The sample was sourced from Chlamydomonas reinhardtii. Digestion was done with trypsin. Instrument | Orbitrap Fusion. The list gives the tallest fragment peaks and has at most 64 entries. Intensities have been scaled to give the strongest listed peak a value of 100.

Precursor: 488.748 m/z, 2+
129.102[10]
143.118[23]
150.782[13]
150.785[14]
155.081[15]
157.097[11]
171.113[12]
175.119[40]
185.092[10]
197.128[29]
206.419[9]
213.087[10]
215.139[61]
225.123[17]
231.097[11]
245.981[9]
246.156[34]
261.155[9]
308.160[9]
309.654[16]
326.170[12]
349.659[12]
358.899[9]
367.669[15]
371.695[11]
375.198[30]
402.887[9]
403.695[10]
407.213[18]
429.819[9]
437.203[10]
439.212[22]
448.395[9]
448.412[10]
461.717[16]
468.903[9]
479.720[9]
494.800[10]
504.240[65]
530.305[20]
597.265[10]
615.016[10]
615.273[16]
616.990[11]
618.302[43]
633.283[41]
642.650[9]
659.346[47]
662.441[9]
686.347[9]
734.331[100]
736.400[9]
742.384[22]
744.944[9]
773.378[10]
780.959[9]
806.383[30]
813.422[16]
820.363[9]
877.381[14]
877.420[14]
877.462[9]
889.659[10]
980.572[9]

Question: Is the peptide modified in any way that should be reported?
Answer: Yes - oxidation on M3.

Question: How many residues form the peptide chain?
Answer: 8 amino acid residues.

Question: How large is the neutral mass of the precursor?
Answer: 975.481 Da, calculated as (m/z − 1.00728) × 2.

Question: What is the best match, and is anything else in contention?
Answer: VAM[Oxidation]ENLQR (confidence 99%)

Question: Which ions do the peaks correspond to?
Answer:
* 659.346 = y5+
* 175.119 = y1+
* 806.383 = y6+
* 143.118 = a2+
* 742.384 = y6-CH4SO+
* 439.212 = y7++
* 530.305 = y4+
* 407.213 = y7-CH4SO++
* 813.422 = y7-CH4SO+
* 877.420 = y7+
* 171.113 = b2+
* 371.695 = y6-CH4SO++
* 403.695 = y6++
Likely also present: ELTEEEAR, charge 2, m/z 488.73; its peaks: y2+ 246.156, y3+ 375.198, y4+ 504.240, y5+ 633.283, y6+ 734.331